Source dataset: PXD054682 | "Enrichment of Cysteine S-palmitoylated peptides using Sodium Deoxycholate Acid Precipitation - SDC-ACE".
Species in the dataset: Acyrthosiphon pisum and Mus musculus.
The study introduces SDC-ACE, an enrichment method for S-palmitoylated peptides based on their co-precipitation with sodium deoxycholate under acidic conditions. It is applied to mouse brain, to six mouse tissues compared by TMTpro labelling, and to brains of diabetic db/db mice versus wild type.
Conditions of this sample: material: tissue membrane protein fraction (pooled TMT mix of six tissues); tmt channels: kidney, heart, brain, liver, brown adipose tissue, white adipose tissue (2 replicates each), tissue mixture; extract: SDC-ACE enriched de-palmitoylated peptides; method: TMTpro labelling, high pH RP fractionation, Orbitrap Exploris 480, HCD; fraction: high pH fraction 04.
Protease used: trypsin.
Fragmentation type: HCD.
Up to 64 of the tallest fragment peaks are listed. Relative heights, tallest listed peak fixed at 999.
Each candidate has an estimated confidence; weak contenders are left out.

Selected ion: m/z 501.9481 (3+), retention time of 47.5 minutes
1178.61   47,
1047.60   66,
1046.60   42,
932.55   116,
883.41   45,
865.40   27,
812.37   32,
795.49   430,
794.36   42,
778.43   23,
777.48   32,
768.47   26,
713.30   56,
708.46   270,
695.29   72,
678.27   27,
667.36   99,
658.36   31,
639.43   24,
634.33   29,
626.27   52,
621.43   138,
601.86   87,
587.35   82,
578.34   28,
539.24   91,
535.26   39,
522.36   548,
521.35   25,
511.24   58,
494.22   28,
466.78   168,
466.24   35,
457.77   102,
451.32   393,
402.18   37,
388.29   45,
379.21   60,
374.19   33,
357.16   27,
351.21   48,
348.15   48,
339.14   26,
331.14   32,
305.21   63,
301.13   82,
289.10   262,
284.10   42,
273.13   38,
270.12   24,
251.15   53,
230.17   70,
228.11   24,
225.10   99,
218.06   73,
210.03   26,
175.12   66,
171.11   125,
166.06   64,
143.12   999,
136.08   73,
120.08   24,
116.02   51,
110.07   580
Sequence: GLC(cam)GAIHSSVAK(tmtpro) - firm, 99%
Chemical formula: C58[13C]7H111N17[15N]2O19S | Precursor error: +1.6 ppm | Matched intensity: 74% | Backbone bonds with an ion: 8 of 11 | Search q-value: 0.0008 | Protein match: ATP synthase F(1) complex subunit gamma, mitochondrial (Atp5f1c, Q91VR2) | Measured neutral mass: 1502.822 Da | Residues the ladder does not order: G1-L2, G4-I6
Matched peaks:
1178.61   47 ?,
1047.60   66 ?,
1046.60   42 ?,
932.55   116 y6,
883.41   45 b9,
865.40   27 b9-H2O,
812.37   32 ?,
795.49   430 y5,
794.36   42 ?,
778.43   23 ?,
777.48   32 y5-H2O,
768.47   26 ?,
713.30   56 ?,
708.46   270 y4,
695.29   72 ?,
678.27   27 ?,
667.36   99 y10²⁺,
658.36   31 y10-H2O²⁺,
639.43   24 ?,
634.33   29 ?,
626.27   52 ?,
621.43   138 y3,
601.86   87 ?,
587.35   82 y9²⁺,
578.34   28 y9-H2O²⁺,
539.24   91 ?,
535.26   39 ?,
522.36   548 y2,
521.35   25 ?,
511.24   58 ?,
494.22   28 ?,
466.78   168 y6²⁺,
466.24   35 ?,
457.77   102 y6-H2O²⁺,
451.32   393 y1,
402.18   37 internal LC(cam)GA,
388.29   45 ?,
379.21   60 internal GAIH,
374.19   33 ?,
357.16   27 ?,
351.21   48 ?,
348.15   48 ?,
339.14   26 ?,
331.14   32 b3,
305.21   63 whole tag,
301.13   82 ?,
289.10   262 internal C(cam)GA,
284.10   42 ?,
273.13   38 ?,
270.12   24 ?,
251.15   53 internal IH,
230.17   70 ?,
228.11   24 ?,
225.10   99 internal HS,
218.06   73 internal C(cam)G,
210.03   26 ?,
175.12   66 ?,
171.11   125 b2,
166.06   64 ?,
143.12   999 a2,
136.08   73 ?,
120.08   24 ?,
116.02   51 ?,
110.07   580 imm H